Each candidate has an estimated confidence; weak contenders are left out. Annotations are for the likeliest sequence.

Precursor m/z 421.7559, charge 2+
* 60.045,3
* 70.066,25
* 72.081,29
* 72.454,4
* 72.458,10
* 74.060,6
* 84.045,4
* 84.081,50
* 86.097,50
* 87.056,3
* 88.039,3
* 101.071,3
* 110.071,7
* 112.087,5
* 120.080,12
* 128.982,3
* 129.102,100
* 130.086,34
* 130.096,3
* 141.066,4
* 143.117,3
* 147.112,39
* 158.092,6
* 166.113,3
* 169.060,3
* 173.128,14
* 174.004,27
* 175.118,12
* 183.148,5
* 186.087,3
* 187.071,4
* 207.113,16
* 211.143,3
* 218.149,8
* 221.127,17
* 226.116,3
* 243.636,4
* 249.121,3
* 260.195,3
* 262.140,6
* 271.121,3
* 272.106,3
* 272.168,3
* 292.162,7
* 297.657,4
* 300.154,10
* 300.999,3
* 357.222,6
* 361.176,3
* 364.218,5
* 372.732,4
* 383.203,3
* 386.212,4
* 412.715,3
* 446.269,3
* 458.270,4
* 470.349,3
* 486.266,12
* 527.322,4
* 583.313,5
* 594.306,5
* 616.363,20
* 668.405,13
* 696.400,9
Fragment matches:
147.11 y1 +K
260.20 y2 +L
357.22 b3 +TVR
486.27 b4 +E
243.64 b4++
583.31 b5 +P
292.16 b5++
696.40 b6 +L
129.10 y1-H2O
130.09 y1-NH3
74.06 a1
173.13 a2
458.27 a4
668.41 a6
383.20 internal REP
70.07 imm P
72.08 imm V
84.05 imm E-H2O
84.08 imm K-NH3
86.10 imm L/I
112.09 imm R-NH3
Candidates, best first: {"TVREPLK": "fairly confident"}
Modifications: none; Error: -5.8 ppm; Explained intensity: 62%; Cleavages seen: 4 of 6; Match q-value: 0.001; Protein: Methylaspartate mutase (NITMOv2_3302, A0A0K2GFF6); Taxon: Nitrospira moscoviensis; Measured neutral mass: 841.497 Da; Residues whose order the peaks leave open: T1-R3

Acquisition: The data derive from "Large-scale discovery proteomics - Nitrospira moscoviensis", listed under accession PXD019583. The origin of the sample is Nitrospira moscoviensis. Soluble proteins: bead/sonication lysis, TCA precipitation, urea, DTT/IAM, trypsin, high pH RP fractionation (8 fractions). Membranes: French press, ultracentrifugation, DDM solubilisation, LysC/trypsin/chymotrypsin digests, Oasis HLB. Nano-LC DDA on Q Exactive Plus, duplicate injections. The enzyme used for digestion was trypsin.